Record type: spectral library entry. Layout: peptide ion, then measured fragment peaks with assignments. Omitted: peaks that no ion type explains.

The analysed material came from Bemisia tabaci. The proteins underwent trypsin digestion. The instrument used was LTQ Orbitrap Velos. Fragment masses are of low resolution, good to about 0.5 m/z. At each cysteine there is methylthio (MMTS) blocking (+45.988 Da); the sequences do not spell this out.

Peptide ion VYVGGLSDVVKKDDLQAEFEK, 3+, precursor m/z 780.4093
- mz:235.19 i:45 assignment:a2
- mz:263.25 i:53 assignment:b2
- mz:693.25 i:347 assignment:y19^3
- mz:738.53 i:28 assignment:b14^2
- mz:747.63 i:108 assignment:y20^3
- mz:832.65 i:23 assignment:y14^2
- mz:864.40 i:33 assignment:y7
- mz:876.17 i:101 assignment:y15^2
- mz:932.68 i:48 assignment:y16^2
- mz:961.14 i:147 assignment:y17^2
- mz:980.62 i:36 assignment:y18-H2O^2
- mz:989.63 i:773 assignment:b10 or y18^2
- mz:1030.12 i:30 assignment:y19-H2O^2
- mz:1039.13 i:1000 assignment:y19^2
- mz:1120.63 i:77 assignment:y20^2
Match probability: 99%

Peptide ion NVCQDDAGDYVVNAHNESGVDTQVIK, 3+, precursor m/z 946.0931
- mz:588.36 i:35 assignment:y5
- mz:699.53 i:27 assignment:y13^2
- mz:756.56 i:156 assignment:y14^2
- mz:775.20 i:20 assignment:b7-NH3
- mz:792.25 i:39 assignment:b7
- mz:805.95 i:84 assignment:y15^2
- mz:855.57 i:91 assignment:y16^2
- mz:859.64 i:54 assignment:y8
- mz:875.26 i:346 assignment:y24^3
- mz:994.55 i:48 assignment:y18^2
- mz:1023.08 i:385 assignment:y19^2
- mz:1116.10 i:185 assignment:y21^2 or b21-H2O^2
- mz:1173.55 i:330 assignment:y22^2
- mz:1237.86 i:191 assignment:y23^2
- mz:1312.16 i:1000 assignment:y24^2
- mz:1325.36 i:23 assignment:b12
Match probability: 99%

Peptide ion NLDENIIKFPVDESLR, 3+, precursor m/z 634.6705
- mz:200.09 i:41 assignment:a2
- mz:228.06 i:32 assignment:b2
- mz:481.98 i:72 assignment:y8^2
- mz:504.30 i:31 assignment:y4
- mz:545.88 i:106 assignment:y9^2
- mz:592.96 i:37 assignment:b10^2
- mz:602.49 i:204 assignment:y10^2
- mz:619.35 i:83 assignment:y5
- mz:620.39 i:29 assignment:y5+i
- mz:659.09 i:43 assignment:y11^2
- mz:682.27 i:26 assignment:b6-NH3
- mz:699.37 i:64 assignment:b6
- mz:715.99 i:85 assignment:y12^2
- mz:718.39 i:49 assignment:y6
- mz:780.65 i:110 assignment:y13^2
- mz:812.35 i:41 assignment:b7
- mz:813.41 i:25 assignment:b7+i
- mz:815.33 i:123 assignment:y7
- mz:816.39 i:49 assignment:y7+i
- mz:838.13 i:1000 assignment:y14^2
- mz:894.63 i:33 assignment:y15^2
- mz:940.44 i:28 assignment:b8
- mz:941.42 i:20 assignment:b8+i
Match probability: 99%

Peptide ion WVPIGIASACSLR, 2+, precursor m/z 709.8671
- mz:286.28 i:30 assignment:b2
- mz:479.29 i:31 assignment:b4-NH3
- mz:524.24 i:22 assignment:y4
- mz:558.47 i:21 assignment:y11-H2O^2
- mz:567.38 i:1000 assignment:y11^2
- mz:578.32 i:39 assignment:y5-NH3
- mz:595.24 i:18 assignment:y5
- mz:666.42 i:36 assignment:b6
- mz:682.34 i:56 assignment:y6
- mz:737.41 i:23 assignment:b7
- mz:753.37 i:83 assignment:y7
- mz:754.33 i:19 assignment:y7+i
- mz:866.39 i:23 assignment:y8
- mz:895.47 i:12 assignment:b9
- mz:923.40 i:78 assignment:y9
- mz:924.46 i:31 assignment:y9+i
- mz:1133.43 i:229 assignment:y11
- mz:1134.44 i:97 assignment:y11+i
Match probability: 99%

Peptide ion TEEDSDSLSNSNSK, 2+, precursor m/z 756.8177
- mz:231.14 i:79 assignment:b2
- mz:435.36 i:165 assignment:y4
- mz:475.24 i:121 assignment:b4
- mz:549.23 i:320 assignment:y5
- mz:562.22 i:80 assignment:b5
- mz:619.27 i:98 assignment:y6-NH3
- mz:636.25 i:1000 assignment:y6
- mz:637.27 i:174 assignment:y6+i
- mz:641.66 i:271 assignment:y12^2
- mz:659.21 i:108 assignment:b6-H2O
- mz:677.21 i:181 assignment:b6
- mz:732.39 i:87 assignment:y7-NH3
- mz:746.23 i:62 assignment:b7-H2O
- mz:747.72 i:380 assignment:precursor-H2O^2
- mz:836.34 i:445 assignment:y8
- mz:837.37 i:114 assignment:y8+i
- mz:859.24 i:230 assignment:b8-H2O
- mz:860.22 i:77 assignment:b8-H2O+i
- mz:877.28 i:293 assignment:b8
- mz:878.26 i:94 assignment:b8+i
- mz:946.24 i:67 assignment:b9-H2O
- mz:951.31 i:286 assignment:y9
- mz:952.36 i:102 assignment:y9+i
- mz:964.19 i:111 assignment:b9
- mz:1038.29 i:302 assignment:y10
- mz:1039.26 i:88 assignment:y10+i
- mz:1078.24 i:56 assignment:b10
- mz:1136.29 i:51 assignment:y11-NH3
- mz:1153.32 i:295 assignment:y11
- mz:1154.33 i:153 assignment:y11+i
- mz:1265.37 i:68 assignment:y12-NH3
- mz:1282.35 i:478 assignment:y12
- mz:1283.42 i:179 assignment:y12+i
Match probability: 99%

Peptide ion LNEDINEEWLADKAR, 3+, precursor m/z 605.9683
- mz:211.17 i:20 assignment:b2-NH3
- mz:455.32 i:82 assignment:b4-NH3
- mz:560.19 i:30 assignment:y5
- mz:585.24 i:28 assignment:b5
- mz:616.47 i:258 assignment:y10^2
- mz:673.03 i:257 assignment:y11^2
- mz:730.58 i:331 assignment:y12^2
- mz:785.65 i:84 assignment:b13^2 or y13-H2O^2
- mz:795.00 i:1000 assignment:y13^2
- mz:852.07 i:322 assignment:y14^2
Match probability: 99%